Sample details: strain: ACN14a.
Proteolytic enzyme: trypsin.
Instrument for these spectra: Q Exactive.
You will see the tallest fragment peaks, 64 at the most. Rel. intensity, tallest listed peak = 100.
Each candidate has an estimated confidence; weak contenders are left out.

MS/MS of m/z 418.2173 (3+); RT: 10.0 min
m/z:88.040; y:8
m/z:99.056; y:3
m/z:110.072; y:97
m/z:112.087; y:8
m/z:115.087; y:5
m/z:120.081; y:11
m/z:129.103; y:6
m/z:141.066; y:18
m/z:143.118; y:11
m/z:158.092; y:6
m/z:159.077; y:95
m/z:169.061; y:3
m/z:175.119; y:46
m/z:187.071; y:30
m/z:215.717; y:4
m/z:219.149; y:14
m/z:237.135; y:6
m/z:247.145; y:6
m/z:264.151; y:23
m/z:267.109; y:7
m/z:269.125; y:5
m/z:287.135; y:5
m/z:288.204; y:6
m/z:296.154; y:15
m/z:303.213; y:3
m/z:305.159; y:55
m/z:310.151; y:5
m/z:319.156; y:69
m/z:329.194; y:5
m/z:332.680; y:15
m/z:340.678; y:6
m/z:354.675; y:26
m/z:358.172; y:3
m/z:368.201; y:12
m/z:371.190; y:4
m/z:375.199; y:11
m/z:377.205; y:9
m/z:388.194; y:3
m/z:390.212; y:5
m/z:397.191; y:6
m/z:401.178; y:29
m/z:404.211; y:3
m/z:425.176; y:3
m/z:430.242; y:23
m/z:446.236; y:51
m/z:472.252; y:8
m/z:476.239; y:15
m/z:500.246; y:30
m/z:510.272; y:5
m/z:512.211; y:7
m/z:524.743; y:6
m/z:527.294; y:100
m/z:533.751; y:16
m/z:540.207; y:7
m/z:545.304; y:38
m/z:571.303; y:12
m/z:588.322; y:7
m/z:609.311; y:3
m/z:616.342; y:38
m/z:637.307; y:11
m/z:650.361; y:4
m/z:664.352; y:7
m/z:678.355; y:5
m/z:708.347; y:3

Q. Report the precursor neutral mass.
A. (m/z − 1.00728) × 3 = 1251.630 Da.

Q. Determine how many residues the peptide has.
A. Its length is 11 residues.

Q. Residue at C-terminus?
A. Arginine [R].

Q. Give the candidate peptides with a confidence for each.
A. ERDVHAVAAER
Est. probability: 98%
Other possibilities: -

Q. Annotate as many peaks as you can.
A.
88.040 → immonium D
110.072 → immonium H
112.087 → immonium R-NH3
158.092 → y1-NH3
175.119 → y1
237.135 → int(VH)
264.151 → y5-H2O^2+
269.125 → b2-NH3
287.135 → y2-NH3
310.151 → b5-H2O^2+
319.156 → b5^2+
354.675 → b6^2+
358.172 → y3-NH3
368.201 → y7-H2O^2+
371.190 → int(VAAE)
375.199 → y3
377.205 → y7^2+
401.178 → b3
404.211 → b7^2+
446.236 → y4
472.252 → a4
500.246 → b4
527.294 → y5-H2O
545.304 → y5
609.311 → a5
616.342 → y6
637.307 → b5
708.347 → b6

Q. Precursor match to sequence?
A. The calculated value is m/z 418.2179, and the resulting error is -1.5 ppm.

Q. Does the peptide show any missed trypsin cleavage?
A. 1, namely after R2.

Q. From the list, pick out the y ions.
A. y1, y3, y4, y5, y6 and y7.